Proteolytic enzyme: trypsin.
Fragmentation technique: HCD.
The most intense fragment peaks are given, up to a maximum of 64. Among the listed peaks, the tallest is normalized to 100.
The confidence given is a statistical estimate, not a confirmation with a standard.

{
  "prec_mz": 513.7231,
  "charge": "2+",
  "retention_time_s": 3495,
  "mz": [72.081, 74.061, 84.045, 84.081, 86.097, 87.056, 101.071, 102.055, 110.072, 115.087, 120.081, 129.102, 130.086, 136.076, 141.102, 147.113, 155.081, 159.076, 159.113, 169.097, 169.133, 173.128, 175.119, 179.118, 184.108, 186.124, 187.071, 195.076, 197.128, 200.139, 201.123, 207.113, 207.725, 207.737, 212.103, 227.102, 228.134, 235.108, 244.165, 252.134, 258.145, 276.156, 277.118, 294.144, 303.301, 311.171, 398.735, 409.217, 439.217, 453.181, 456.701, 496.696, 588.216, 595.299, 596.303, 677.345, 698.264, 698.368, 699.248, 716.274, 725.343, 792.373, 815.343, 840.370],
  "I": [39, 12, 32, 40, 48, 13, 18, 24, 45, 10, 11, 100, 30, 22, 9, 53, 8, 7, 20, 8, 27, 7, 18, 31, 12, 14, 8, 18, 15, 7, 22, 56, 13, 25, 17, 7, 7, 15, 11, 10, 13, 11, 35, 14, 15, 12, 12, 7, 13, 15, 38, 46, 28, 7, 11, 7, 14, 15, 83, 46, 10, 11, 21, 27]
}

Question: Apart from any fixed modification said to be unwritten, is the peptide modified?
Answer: Yes, it has methylthio (MMTS) blocking on C5.

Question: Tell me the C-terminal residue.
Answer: K (lysine).

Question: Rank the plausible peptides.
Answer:
- NPVQC(mmts)YEK	99%

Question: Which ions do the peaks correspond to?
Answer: {"y1-H2O": 129.102, "y5-NH3": 699.248, "y1": 147.113, "y5": 716.274, "immonium K-NH3": 84.081, "immonium V": 72.081, "y7²⁺": 456.701, "immonium E-H2O": 84.045, "y1-NH3": 130.086, "immonium E": 102.055, "immonium Y": 136.076, "y6": 815.343, "immonium Q": 101.071, "b2-NH3": 195.076, "b2": 212.103, "y5-H2O": 698.264, "b3-NH3": 294.144, "y2-H2O": 258.145, "a1": 87.056, "y3": 439.217, "b3": 311.171, "a2": 184.108, "y2": 276.156}

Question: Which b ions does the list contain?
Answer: b2 and b3.

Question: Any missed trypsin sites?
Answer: No missed sites.